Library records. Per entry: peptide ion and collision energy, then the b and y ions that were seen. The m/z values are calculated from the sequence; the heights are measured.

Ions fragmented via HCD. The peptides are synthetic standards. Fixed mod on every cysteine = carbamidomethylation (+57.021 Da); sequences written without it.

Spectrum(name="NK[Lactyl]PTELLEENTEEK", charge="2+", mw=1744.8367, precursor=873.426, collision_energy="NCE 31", mzs=np.array([147.113, 276.155, 315.166, 405.198, 412.219, 496.233, 506.246, 513.267, 617.296, 620.289, 642.309, 671.330, 716.346, 749.331, 755.393, 878.374, 991.458, 997.520, 1104.542, 1126.563, 1233.584, 1334.632, 1341.653, 1431.685]), intensities=np.array([0.07, 0.11, 1.00, 0.01, 0.02, 0.05, 0.05, 0.01, 0.03, 0.06, 0.03, 0.05, 0.07, 0.03, 0.04, 0.13, 0.12, 0.01, 0.10, 0.01, 0.06, 0.08, 0.01, 0.53]), ion=["y1", "y2", "b2", "y3", "b3", "y8++", "y4", "b4", "y10++", "y5", "b5", "b11++", "y12++", "y6", "b6", "y7", "y8", "b8", "y9", "b9", "y10", "y11", "b11", "y12"])

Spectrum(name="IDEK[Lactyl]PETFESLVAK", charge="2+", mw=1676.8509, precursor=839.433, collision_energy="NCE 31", mzs=np.array([147.113, 218.150, 229.118, 317.218, 358.161, 430.302, 512.271, 516.748, 517.334, 558.277, 560.798, 646.377, 655.330, 660.856, 725.377, 793.445, 885.420, 894.493, 1023.536, 1032.488, 1120.589, 1320.705]), intensities=np.array([0.47, 0.64, 0.79, 0.15, 0.58, 0.10, 0.04, 0.07, 0.53, 0.71, 0.64, 0.11, 0.11, 0.42, 0.05, 0.27, 0.14, 0.38, 0.13, 0.09, 1.00, 0.03]), ion=["y1", "y2", "b2", "y3", "b3", "y4", "y9++", "b8++", "y5", "b4", "y10++", "y6", "b5", "y11++", "y12++", "y7", "b7", "y8", "y9", "b8", "y10", "y11"])

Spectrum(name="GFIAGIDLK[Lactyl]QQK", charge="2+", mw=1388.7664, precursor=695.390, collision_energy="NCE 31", mzs=np.array([147.113, 205.097, 275.171, 318.181, 389.218, 403.230, 446.240, 472.774, 501.285, 536.803, 559.324, 593.346, 603.346, 666.880, 716.430, 787.435, 831.457, 944.541, 987.551, 1001.563, 1072.600, 1185.684]), intensities=np.array([0.37, 1.00, 0.17, 0.91, 0.18, 0.25, 0.26, 0.06, 0.03, 0.04, 0.03, 0.01, 0.35, 0.01, 0.40, 0.01, 0.78, 0.28, 0.01, 0.93, 0.90, 0.08]), ion=["y1", "b2", "y2", "b3", "b4", "y3", "b5", "y7++", "y8++", "y9++", "b6", "y10++", "y4", "y11++", "y5", "b8", "y6", "y7", "b9", "y8", "y9", "y10"])

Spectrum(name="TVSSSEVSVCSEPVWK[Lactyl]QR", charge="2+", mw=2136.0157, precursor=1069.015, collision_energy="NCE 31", mzs=np.array([175.119, 201.123, 288.155, 303.178, 375.187, 462.219, 503.294, 591.262, 689.373, 773.888, 777.362, 788.441, 876.431, 885.494, 917.930, 925.441, 1014.537, 1036.462, 1101.569, 1123.494, 1261.599]), intensities=np.array([0.23, 0.29, 0.10, 0.49, 0.07, 0.10, 0.51, 0.21, 0.64, 0.01, 0.05, 0.06, 0.02, 1.00, 0.04, 0.01, 0.28, 0.01, 0.41, 0.01, 0.01]), ion=["y1", "b2", "b3", "y2", "b4", "b5", "y3", "b6", "y4", "y12++", "b8", "y5", "b9", "y6", "b16++", "y15++", "y7", "b10", "y8", "b11", "y9"])

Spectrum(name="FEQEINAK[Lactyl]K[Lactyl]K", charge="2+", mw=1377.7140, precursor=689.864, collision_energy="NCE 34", mzs=np.array([147.113, 277.118, 347.229, 405.177, 534.219, 547.345, 618.382, 732.425, 845.509, 974.552, 1032.500, 1102.610, 1232.616]), intensities=np.array([0.67, 0.55, 1.00, 0.27, 0.28, 0.45, 0.44, 0.99, 0.69, 0.56, 0.09, 0.29, 0.09]), ion=["y1", "b2", "y2", "b3", "b4", "y3", "y4", "y5", "y6", "y7", "b8", "y8", "b9"])

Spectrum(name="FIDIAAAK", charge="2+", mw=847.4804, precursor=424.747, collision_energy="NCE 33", mzs=np.array([147.113, 218.150, 261.160, 289.187, 360.224, 376.187, 473.308, 588.335, 701.419]), intensities=np.array([0.35, 0.51, 0.13, 0.48, 0.49, 0.07, 0.25, 1.00, 0.24]), ion=["y1", "y2", "b2", "y3", "y4", "b3", "y5", "y6", "y7"])

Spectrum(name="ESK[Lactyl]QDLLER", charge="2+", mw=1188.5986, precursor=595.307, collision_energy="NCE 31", mzs=np.array([175.119, 217.082, 273.132, 304.162, 387.211, 417.246, 487.269, 508.251, 530.330, 530.785, 645.357, 773.415, 973.531, 1060.563]), intensities=np.array([0.59, 0.10, 0.01, 0.40, 0.01, 0.58, 0.27, 0.01, 0.47, 0.05, 0.90, 1.00, 0.14, 0.04]), ion=["y1", "b2", "b4++", "y2", "y6++", "y3", "y7++", "b8++", "y4", "y8++", "y5", "y6", "y7", "y8"])

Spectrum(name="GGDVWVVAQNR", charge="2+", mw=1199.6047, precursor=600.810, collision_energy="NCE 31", mzs=np.array([115.050, 175.119, 230.077, 289.162, 329.146, 417.220, 488.258, 515.225, 587.326, 614.293, 686.394, 713.362, 784.399, 872.474, 912.457, 971.542, 1086.569]), intensities=np.array([0.06, 0.53, 0.83, 0.10, 0.33, 0.32, 0.62, 0.29, 1.00, 0.11, 0.67, 0.02, 0.03, 0.97, 0.01, 0.02, 0.01]), ion=["b2", "y1", "b3", "y2", "b4", "y3", "y4", "b5", "y5", "b6", "y6", "b7", "b8", "y7", "b9", "y8", "y9"])

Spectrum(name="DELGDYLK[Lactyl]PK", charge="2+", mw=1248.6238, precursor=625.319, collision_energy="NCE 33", mzs=np.array([147.113, 244.166, 245.077, 358.161, 415.182, 444.282, 530.209, 557.366, 720.429, 835.456, 892.477, 1005.562]), intensities=np.array([0.22, 0.57, 1.00, 0.05, 0.02, 0.34, 0.02, 0.15, 0.25, 0.18, 0.80, 0.28]), ion=["y1", "y2", "b2", "b3", "b4", "y3", "b5", "y4", "y5", "y6", "y7", "y8"])

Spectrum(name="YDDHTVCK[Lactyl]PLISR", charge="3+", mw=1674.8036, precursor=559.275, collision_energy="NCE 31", mzs=np.array([175.119, 262.151, 266.095, 279.098, 293.190, 375.235, 393.248, 488.319, 531.183, 585.372, 632.231, 731.299, 751.353, 756.877, 785.488, 945.519]), intensities=np.array([0.23, 0.05, 0.01, 0.03, 0.09, 0.19, 0.04, 0.10, 0.03, 1.00, 0.13, 0.09, 0.01, 0.01, 0.03, 0.01]), ion=["y1", "y2", "b4++", "b2", "y5++", "y3", "y6++", "y4", "b4", "y5", "b5", "b6", "b12++", "y12++", "y6", "y7"])